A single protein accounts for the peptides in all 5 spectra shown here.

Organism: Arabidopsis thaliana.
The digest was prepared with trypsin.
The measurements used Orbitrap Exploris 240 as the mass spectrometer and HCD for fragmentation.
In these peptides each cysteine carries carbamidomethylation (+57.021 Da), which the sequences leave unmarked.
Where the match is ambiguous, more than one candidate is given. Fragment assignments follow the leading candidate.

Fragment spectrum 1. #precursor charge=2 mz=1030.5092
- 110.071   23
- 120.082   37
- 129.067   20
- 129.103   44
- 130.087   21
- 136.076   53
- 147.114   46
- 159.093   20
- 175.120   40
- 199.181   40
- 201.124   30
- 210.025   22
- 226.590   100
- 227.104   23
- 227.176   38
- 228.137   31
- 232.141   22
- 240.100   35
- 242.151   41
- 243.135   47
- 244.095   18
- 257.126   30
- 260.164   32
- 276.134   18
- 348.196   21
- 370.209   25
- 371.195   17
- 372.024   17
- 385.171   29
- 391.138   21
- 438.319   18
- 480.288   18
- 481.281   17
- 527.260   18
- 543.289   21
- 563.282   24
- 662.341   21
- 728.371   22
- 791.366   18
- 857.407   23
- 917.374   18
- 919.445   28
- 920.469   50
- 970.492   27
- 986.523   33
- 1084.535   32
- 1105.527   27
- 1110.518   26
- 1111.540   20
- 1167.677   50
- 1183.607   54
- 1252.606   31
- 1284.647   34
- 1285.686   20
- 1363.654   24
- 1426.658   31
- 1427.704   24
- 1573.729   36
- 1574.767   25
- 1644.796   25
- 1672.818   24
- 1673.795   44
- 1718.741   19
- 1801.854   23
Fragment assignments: 242.151 is y2-H2O; 243.135 is y2-NH3; 260.164 is y2; 370.209 is y3-H2O; 371.195 is y3-NH3; 543.289 is b5; 728.371 is b7; 857.407 is b8; 970.492 is b9; 1084.535 is b10; 1183.607 is b11; 1284.647 is b12; 1426.658 is b13-H2O; 1573.729 is b14; 1644.796 is a15; 1672.818 is b15
Peptide call: GRDTLGQEINVTCEVQQL
Match confidence: 0.99

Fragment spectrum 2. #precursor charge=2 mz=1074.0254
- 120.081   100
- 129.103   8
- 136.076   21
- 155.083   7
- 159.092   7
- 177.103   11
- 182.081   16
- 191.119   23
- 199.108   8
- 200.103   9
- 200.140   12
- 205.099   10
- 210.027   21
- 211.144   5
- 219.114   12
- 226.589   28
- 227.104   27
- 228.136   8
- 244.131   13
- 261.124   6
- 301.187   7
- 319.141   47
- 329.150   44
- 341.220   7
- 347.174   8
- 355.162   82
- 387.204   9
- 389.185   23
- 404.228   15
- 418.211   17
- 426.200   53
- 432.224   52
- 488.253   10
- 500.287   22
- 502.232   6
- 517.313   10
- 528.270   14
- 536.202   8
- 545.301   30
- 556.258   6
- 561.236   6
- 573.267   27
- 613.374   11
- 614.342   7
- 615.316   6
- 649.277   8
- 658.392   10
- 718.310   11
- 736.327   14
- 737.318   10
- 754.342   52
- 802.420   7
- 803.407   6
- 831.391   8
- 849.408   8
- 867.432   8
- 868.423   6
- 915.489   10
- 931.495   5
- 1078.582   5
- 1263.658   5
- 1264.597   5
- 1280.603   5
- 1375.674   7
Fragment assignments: 120.081 is imm(F); 136.076 is imm(Y); 177.103 is a2; 182.081 is y1; 191.119 is internal AF-CO; 199.108 is internal PE-CO; 200.103 is internal QA; 200.140 is internal NL-CO; 205.099 is b2; 211.144 is internal LP; 219.114 is internal AF; 227.104 is internal PE; 228.136 is internal NL; 319.141 is b3; 329.150 is y2; 341.220 is internal NLI; 347.174 is internal QAF; 355.162 is internal PEQ; 404.228 is a4; 426.200 is internal PEQA; 432.224 is b4; 517.313 is a5; 545.301 is b5; 573.267 is internal PEQAF; 658.392 is b6; 736.327 is y6-H2O; 737.318 is y6-NH3; 754.342 is y6; 849.408 is y7-H2O; 867.432 is y7; 931.495 is b9; 1280.603 is b12; 1375.674 is b13-H2O
Peptide call: GFNLILSGEFDSLPEQAFY
Match confidence: 0.99

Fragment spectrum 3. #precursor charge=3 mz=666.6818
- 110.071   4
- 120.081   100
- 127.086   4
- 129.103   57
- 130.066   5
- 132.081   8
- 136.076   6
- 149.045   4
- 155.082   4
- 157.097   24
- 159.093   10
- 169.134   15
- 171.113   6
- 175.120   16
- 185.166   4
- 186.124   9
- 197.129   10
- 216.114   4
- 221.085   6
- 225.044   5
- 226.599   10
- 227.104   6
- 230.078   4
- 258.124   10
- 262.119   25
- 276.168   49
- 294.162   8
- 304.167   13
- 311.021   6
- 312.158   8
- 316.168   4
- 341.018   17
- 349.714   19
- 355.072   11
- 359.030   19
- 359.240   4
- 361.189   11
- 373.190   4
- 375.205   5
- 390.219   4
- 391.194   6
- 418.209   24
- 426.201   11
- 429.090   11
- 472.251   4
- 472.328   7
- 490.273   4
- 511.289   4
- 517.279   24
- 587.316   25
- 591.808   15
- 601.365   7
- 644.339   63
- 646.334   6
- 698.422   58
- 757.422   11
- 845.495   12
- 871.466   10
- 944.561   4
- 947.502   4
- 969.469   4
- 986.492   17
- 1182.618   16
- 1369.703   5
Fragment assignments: 120.081 is imm(F); 127.086 is internal GP-CO; 129.103 is a1; 155.082 is internal GP; 157.097 is b1; 169.134 is internal PV-CO; 171.113 is internal LG; 175.120 is y1; 197.129 is internal PV; 227.104 is internal EP; 230.078 is internal DN; 262.119 is internal FN; 276.168 is y2; 294.162 is y5 2+; 304.167 is b2; 312.158 is internal PVD; 361.189 is internal FNV; 390.219 is a3; 391.194 is y3; 418.209 is b3; 426.201 is internal PVDN; 472.251 is y4-H2O; 517.279 is b4; 587.316 is y5; 591.808 is y11 2+; 644.339 is y6; 757.422 is y7; 871.466 is y8; 969.469 is y9-NH3; 986.492 is y9; 1182.618 is y11
Peptide call: [Carbamyl]-IFNVLGEPVDNLGPVDTR
Match confidence: 0.90

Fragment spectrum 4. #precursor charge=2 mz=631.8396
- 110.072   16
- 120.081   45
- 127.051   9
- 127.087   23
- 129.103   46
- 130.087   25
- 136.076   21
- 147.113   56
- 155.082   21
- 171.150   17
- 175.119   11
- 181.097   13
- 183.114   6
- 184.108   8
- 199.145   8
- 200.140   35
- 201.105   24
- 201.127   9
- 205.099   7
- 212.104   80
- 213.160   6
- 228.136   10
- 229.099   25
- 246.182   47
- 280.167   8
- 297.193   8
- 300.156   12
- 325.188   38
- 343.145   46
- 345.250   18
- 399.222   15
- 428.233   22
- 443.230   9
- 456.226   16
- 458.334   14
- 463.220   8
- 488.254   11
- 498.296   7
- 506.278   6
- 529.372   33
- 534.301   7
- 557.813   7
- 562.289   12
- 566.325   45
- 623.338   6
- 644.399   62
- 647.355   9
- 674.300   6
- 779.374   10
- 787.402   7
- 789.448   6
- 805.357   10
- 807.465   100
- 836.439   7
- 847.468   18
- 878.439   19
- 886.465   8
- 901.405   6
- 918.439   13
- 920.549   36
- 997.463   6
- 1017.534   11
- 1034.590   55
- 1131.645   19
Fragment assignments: 129.103 is y1-H2O; 130.087 is y1-NH3; 136.076 is imm(Y); 147.113 is y1; 171.150 is internal VV-CO; 184.108 is internal PN-CO; 199.145 is internal VV; 200.140 is internal NI-CO; 201.105 is a2; 212.104 is internal PN; 213.160 is internal LV; 228.136 is internal NI; 229.099 is b2; 246.182 is y2; 300.156 is internal N[Deamidated]AL; 325.188 is internal PNI; 343.145 is b3; 345.250 is y3; 399.222 is internal N[Deamidated]ALV; 428.233 is a4; 456.226 is b4; 458.334 is y4; 463.220 is internal IYN[Deamidated]A; 488.254 is internal PNIY; 529.372 is y5; 557.813 is y10-NH3 2+; 566.325 is y10 2+; 623.338 is prec-NH3 2+; 644.399 is y6; 805.357 is b7; 807.465 is y7; 918.439 is b8; 920.549 is y8; 1034.590 is y9; 1131.645 is y10
Peptide call: MPNIYN[Deamidated]ALVVK
Match confidence: 0.90

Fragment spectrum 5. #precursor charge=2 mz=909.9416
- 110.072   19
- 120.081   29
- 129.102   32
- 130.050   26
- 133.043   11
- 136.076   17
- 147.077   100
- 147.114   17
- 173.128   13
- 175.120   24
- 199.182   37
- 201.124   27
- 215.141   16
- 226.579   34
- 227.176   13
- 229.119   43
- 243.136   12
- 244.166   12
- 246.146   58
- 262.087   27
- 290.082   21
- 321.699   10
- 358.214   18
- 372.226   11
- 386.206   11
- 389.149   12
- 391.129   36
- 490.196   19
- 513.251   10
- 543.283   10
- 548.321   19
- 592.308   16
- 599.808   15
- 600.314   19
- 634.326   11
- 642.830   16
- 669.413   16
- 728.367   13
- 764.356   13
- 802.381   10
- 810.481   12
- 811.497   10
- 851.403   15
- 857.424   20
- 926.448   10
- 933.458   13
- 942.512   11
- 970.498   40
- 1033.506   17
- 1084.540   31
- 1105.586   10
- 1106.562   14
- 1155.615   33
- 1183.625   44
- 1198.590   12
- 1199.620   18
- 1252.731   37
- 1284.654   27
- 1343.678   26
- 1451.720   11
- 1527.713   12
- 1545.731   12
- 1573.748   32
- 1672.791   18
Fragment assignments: 130.050 is y1-NH3; 133.043 is imm(C(cam)); 147.077 is y1; 229.119 is y2-NH3; 246.146 is y2; 389.149 is internal CEV; 391.129 is internal TCE; 490.196 is internal VTCE; 543.283 is b5; 592.308 is b11 2+; 600.314 is b6; 634.326 is b12-NH3 2+; 642.830 is b12 2+; 728.367 is b7; 857.424 is b8; 970.498 is b9; 1084.540 is b10; 1155.615 is a11; 1183.625 is b11; 1284.654 is b12; 1545.731 is a14; 1573.748 is b14; 1672.791 is b15
Peptide call: GRDTLGQEINVTCEVQ
Match confidence: 0.99

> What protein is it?
ATP synthase subunit beta, chloroplastic (atpB, P19366).

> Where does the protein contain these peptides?
MPNIYNALVVK (40-50), GRDTLGQEINVTCEVQ (51-66), GRDTLGQEINVTCEVQQL (51-68), IFNVLGEPVDNLGPVDTR (110-127), GFNLILSGEFDSLPEQAFY (457-475).

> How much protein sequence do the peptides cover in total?
Coverage = 66/498 residues = 13%.